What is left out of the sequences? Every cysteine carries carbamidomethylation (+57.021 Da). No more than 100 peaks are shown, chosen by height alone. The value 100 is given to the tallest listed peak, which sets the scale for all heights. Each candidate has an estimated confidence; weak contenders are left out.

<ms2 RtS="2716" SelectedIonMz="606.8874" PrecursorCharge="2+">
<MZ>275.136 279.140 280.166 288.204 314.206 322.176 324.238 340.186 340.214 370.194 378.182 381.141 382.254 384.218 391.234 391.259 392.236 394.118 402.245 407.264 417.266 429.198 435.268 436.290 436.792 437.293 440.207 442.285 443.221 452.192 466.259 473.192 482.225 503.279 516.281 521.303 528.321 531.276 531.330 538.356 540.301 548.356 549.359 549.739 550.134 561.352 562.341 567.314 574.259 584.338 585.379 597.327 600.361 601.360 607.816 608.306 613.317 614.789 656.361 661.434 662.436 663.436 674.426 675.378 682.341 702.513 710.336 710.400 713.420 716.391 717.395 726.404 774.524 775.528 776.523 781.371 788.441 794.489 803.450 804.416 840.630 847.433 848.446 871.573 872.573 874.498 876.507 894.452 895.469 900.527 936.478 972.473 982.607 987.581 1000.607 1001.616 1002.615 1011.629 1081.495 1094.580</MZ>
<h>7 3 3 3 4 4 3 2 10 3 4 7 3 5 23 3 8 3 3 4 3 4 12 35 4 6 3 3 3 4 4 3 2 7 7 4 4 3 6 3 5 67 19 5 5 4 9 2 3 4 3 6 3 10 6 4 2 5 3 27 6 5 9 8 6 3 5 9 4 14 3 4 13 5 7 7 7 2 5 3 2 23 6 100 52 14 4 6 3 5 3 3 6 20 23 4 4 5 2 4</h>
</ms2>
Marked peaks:
  288.204 y2
  314.206 a3
  322.176 internal LEP-H2O
  340.186 internal LEP
  435.268 y3
  436.290 y7++
  436.792 y7++ isotope
  531.330 y4-NH3
  548.356 y4
  549.359 y4 isotope
  661.434 y5
  662.436 y5 isotope
  663.436 y5 2nd isotope
  774.524 y6
  775.528 y6 isotope
  871.573 y7
  872.573 y7 isotope
  982.607 y8-H2O
  1000.607 y8
  1001.616 y8 isotope
  1002.615 y8 2nd isotope
Interpretation: VLEPLIIFIR
Match probability: 99%
Bond coverage: 7 of 9 | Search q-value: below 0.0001 | Neutral mass: 1211.760 Da

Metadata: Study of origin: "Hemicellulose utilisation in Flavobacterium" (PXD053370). Sample species: Flavobacterium sp. F52. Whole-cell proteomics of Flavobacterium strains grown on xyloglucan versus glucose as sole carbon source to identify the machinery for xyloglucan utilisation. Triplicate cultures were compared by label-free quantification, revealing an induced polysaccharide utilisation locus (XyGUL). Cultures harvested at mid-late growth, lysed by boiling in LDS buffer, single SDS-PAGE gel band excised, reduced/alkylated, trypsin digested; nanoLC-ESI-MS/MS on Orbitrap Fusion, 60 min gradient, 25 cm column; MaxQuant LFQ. Experimental condition: material: whole cells; medium: minimal A medium with glucose. Proteins were proteolysed with trypsin. The instrument used was Orbitrap Fusion.